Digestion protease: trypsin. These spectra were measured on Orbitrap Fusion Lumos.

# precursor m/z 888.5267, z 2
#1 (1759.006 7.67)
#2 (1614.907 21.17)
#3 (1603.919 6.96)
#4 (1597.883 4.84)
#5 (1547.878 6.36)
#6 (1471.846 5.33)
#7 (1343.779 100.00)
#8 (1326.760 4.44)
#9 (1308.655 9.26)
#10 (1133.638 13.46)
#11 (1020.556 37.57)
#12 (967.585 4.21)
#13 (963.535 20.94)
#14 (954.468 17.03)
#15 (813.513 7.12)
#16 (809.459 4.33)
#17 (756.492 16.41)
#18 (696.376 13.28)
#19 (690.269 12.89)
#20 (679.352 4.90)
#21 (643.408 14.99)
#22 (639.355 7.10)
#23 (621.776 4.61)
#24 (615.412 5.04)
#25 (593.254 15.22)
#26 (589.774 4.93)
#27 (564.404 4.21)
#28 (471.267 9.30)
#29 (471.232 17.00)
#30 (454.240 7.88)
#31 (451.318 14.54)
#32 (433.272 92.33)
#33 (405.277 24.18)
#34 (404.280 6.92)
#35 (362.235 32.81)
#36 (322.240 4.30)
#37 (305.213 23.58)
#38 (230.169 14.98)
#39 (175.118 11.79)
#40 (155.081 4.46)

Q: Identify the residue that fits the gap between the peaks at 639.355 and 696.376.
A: Observed difference: 57.021. Matching residue: glycine (G). Residue mass: 57.021.

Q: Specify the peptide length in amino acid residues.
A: Peptide length = 16 residues.

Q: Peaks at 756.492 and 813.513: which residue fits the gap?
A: Difference 57.021, in line with glycine (G) (residue mass 57.021).

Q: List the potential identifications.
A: (tmtpro)-QPLLGPGLGPAPGAAR
Estimated confidence: 99%

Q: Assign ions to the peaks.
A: 1343.78 = y15; 433.27 = b1; 1020.56 = y12; 405.28 = a1; 305.21 = cleaved tag; 963.54 = y11; 756.49 = b4; 643.41 = b3; 1133.64 = y13; 696.38 = y8; 175.12 = y1; 471.27 = y5; 454.24 = y5-NH3; 813.51 = b5; 639.36 = y7; 615.41 = a3; 679.35 = y8-NH3; 155.08 = int GP; 1326.76 = y15-NH3; 809.46 = y9; 967.59 = b7

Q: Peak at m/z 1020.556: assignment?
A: That's y12 at m/z 1020.556, in other words the last 12 residues (GPGLGPAPGAAR), charge 1+.

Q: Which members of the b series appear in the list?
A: b1, b3, b4, b5 and b7.